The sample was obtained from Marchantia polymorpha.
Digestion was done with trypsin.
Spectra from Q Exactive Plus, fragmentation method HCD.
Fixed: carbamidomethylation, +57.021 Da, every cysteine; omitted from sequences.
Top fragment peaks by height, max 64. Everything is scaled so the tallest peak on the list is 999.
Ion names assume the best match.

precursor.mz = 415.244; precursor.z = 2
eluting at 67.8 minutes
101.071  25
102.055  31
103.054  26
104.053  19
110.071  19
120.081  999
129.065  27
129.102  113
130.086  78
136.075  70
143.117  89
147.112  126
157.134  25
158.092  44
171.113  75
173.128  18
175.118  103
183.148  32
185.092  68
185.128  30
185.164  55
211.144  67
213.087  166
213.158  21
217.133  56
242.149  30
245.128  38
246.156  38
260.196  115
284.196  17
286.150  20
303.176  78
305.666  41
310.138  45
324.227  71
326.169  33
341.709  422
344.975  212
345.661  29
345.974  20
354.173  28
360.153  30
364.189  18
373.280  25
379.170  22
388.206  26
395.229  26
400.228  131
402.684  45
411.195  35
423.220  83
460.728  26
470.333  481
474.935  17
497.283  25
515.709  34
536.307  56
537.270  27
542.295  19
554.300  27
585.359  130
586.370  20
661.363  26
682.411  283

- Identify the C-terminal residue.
  It is lysine (K).

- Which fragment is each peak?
  147.11 = y1 +K; 260.20 = y2 +L; 373.28 = y3 +I; 470.33 = y4 +P; 585.36 = y5 +D; 682.41 = y6 +P; 341.71 = y6++; 245.13 = b2 +FP; 360.15 = b3 +D; 129.10 = y1-H2O; 130.09 = y1-NH3; 217.13 = a2; 183.15 = internal PI-CO; 185.09 = internal PD-CO; 211.14 = internal PI; 213.09 = internal PD; 310.14 = internal PDP; 324.23 = internal PIL; 326.17 = internal DPI; 423.22 = internal PDPI; 536.31 = internal PDPIL; 120.08 = Imm-F

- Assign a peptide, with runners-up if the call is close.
  FPDPILK - secure, 99%